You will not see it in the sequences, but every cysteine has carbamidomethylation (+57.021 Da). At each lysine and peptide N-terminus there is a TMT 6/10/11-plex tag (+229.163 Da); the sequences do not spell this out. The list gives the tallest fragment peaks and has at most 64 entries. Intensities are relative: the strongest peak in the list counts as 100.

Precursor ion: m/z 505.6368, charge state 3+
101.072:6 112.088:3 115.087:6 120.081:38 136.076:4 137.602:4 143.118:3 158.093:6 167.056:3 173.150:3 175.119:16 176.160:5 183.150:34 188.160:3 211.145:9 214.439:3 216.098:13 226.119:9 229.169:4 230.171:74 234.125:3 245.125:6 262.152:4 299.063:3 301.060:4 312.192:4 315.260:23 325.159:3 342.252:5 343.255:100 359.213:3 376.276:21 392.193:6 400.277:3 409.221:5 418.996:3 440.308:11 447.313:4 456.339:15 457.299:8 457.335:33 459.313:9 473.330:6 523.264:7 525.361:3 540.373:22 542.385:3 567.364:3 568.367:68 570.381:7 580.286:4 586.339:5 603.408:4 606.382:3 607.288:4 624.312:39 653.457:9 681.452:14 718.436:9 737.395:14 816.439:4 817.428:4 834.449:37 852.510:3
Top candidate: LPQLPITNFSR
Certainty: confident
Mods: only the fixed ones
Matched intensity: 74%
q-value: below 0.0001
Source protein: Filamin-A (Flna, Q8BTM8)
Protein's organism: Mus musculus
Stretches of unproven order: none
Identified fragments:
- 101.072: imm Q
- 112.088: imm R-NH3
- 120.081: imm F
- 158.093: y1-NH3
- 175.119: y1
- 183.150: internal LP-CO
- 211.145: internal LP
- 216.098: internal TN
- 226.119: internal PQ
- 230.171: cleaved tag
- 245.125: y2-NH3
- 262.152: y2
- 312.192: internal PIT
- 315.260: a1
- 343.255: b1
- 392.193: y3-NH3
- 409.221: y3
- 440.308: b2
- 523.264: y4
- 540.373: a3
- 568.367: b3
- 607.288: y5-NH3
- 624.312: y5
- 653.457: a4
- 681.452: b4
- 737.395: y6
- 816.439: y7-H2O
- 817.428: y7-NH3
- 834.449: y7

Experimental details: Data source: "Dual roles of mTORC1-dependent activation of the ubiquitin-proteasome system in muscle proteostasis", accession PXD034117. The sample is from Mus musculus. Digestion was done with trypsin. Spectrometer: Q Exactive HF.